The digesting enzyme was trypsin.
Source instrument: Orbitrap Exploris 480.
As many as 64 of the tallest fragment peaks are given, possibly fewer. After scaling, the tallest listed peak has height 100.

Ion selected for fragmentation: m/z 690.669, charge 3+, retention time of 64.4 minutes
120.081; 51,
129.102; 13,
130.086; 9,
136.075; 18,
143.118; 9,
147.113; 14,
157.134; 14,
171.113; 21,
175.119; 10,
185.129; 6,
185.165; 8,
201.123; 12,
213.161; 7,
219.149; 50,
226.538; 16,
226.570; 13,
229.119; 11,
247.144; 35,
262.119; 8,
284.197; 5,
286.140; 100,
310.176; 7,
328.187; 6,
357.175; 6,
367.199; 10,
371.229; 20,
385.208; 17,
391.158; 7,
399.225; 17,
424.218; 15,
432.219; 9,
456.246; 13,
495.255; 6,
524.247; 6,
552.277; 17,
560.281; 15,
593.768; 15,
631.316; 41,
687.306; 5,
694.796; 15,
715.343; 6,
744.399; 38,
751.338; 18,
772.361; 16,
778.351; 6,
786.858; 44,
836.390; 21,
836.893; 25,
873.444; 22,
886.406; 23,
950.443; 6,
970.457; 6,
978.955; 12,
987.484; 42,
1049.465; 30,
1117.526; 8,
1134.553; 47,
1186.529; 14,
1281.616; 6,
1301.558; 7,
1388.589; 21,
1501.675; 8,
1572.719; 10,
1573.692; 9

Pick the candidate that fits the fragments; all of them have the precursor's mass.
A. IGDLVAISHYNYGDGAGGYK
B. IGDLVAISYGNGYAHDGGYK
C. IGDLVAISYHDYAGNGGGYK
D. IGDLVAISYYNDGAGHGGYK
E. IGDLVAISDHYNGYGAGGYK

(E)
Matches (b and y ions) = 19 for A, 17 for B, 18 for C, 17 for D and 25 for E.

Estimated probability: 0.99
Ion assignments: 147.113 y1, 310.176 y2, 367.199 y3, 424.218 y4, 495.255 y5, 552.277 y6, 715.343 y7, 772.361 y8, 886.406 y9, 1049.465 y10, 1186.529 y11, 593.768 y11++, 1301.558 y12, 1388.589 y13, 694.796 y13++, 1501.675 y14, 751.338 y14++, 1572.719 y15, 786.858 y15++, 836.390 y16++, 950.443 y18++, 978.955 y19++, 171.113 b2, 286.140 b3, 399.225 b4, 129.102 y1-H2O, 130.086 y1-NH3, 778.351 y15-NH3++, 970.457 y19-NH3++, 1281.616 b12-NH3, 143.118 a2, 371.229 a4, 157.134 internal AI-CO, 185.129 internal AI, 185.165 internal LV-CO, 201.123 internal IS, 213.161 internal LV, 229.119 internal DL, 284.197 internal LVA, 328.187 internal DLV, 385.208 internal GDLV, 136.075 imm Y, 836.893 y16++ isotope
Probable second peptide in the scan: VFFNELAQQER [z=2] - 175.119 y1, 247.144 b2, 432.219 y3, 560.281 y4, 631.316 y5, 744.399 y6, 873.444 y7, 987.484 y8, 1134.553 y9